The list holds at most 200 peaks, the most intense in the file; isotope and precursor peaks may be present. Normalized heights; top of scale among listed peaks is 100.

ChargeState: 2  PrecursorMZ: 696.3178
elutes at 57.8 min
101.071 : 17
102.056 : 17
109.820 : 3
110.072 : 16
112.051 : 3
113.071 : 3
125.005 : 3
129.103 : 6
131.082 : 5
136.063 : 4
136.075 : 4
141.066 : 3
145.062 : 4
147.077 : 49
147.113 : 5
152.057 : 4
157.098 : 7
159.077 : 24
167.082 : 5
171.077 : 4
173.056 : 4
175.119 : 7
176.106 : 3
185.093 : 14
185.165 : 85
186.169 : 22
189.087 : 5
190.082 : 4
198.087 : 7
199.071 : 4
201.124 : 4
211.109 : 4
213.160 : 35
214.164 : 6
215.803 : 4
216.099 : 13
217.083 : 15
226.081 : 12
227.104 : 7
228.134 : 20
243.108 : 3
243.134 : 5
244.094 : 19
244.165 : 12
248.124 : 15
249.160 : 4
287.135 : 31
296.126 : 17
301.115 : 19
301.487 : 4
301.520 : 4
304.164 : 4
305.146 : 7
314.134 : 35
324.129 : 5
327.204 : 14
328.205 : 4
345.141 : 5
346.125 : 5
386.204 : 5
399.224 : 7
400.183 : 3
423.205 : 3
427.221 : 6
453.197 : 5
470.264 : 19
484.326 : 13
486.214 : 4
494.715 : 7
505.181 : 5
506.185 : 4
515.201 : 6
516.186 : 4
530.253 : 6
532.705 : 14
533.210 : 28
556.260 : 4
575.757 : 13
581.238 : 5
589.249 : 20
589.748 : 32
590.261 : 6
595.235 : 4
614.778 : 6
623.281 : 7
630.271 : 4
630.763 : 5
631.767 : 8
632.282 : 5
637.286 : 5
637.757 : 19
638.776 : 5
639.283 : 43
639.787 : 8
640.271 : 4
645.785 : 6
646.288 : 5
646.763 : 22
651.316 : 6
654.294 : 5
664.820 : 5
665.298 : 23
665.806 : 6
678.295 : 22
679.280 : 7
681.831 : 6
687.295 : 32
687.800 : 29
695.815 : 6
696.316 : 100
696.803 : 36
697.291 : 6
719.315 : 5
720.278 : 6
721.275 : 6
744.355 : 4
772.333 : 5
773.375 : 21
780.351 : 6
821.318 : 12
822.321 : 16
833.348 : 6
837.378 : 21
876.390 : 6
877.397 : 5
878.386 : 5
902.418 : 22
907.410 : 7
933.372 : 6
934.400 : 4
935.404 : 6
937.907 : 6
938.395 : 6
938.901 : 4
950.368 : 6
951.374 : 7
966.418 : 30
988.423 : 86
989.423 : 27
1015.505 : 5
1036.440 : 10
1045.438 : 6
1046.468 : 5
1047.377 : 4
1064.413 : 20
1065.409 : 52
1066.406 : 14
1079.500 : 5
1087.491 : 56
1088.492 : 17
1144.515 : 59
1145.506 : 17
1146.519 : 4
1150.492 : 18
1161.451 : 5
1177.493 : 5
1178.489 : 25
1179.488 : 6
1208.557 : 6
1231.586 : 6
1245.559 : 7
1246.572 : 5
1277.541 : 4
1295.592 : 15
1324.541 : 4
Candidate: TDELREEDVGTGA, probability 99%
Elemental formula: C55H90N16O26 | Mass error: -0.1 ppm | Intensity explained: 27% | Cleavages seen: 7 of 12 | Protein match: T-complex protein 1 subunit gamma (CCT3, A0A8V1ACX6) | Location: 335-347 | Protein's organism: Gallus gallus | Observed mass: 1390.621 Da
Assignments:
102.056 → imm(E)
147.077 → y2
189.087 → a2
198.087 → internal-GTG-H2O
199.071 → b2-H2O
216.099 → internal-GTG
217.083 → b2
248.124 → y3
287.135 → y4-H2O
305.146 → y4
346.125 → b3
386.204 → y5-H2O
494.715 → b8²⁺
623.281 → b11²⁺
630.271 → y7-H2O
637.286 → y12-NH3²⁺
696.316 → p²⁺
744.355 → b6
988.423 → b8
989.423 → b8 iso1
1087.491 → b9
1088.492 → b9 iso1
1144.515 → b10
1245.559 → b11
1246.572 → b11 iso1

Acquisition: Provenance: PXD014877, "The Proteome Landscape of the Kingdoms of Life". Recorded for this sample: organism: Gallus gallus; fraction: high-pH fraction 7. Cleaved with trypsin. Spectra were acquired by HCD fragmentation; the instrument was Q Exactive.